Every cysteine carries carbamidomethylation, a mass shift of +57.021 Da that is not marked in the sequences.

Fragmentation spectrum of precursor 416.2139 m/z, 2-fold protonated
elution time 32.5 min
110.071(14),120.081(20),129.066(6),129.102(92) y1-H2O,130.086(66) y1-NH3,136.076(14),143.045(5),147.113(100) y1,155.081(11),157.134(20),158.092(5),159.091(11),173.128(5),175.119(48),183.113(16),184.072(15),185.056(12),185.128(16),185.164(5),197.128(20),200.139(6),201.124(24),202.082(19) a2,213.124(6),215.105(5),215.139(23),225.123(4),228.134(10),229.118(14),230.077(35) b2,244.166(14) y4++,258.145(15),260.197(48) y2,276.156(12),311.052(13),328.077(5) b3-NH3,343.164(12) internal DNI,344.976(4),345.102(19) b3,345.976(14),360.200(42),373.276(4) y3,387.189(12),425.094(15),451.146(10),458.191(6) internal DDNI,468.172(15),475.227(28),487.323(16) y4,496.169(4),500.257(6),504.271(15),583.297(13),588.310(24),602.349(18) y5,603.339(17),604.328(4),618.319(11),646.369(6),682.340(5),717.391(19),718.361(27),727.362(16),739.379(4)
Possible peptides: {"NDDNILK": "99%"}
Modified residues: none
Elemental formula: C34H58N10O14
Monoisotopic mass: 830.4134 Da
Error: -0.2 ppm
Bonds covered: 5 of 6
Protein match: SMP domain-containing protein (LOC101246866, A0A3Q7EMP6)
Protein's organism: Solanum lycopersicum

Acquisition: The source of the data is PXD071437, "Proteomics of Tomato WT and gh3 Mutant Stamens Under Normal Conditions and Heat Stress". Source organism: Solanum lycopersicum. Proteolysis was carried out with trypsin. Instrument used: Q Exactive.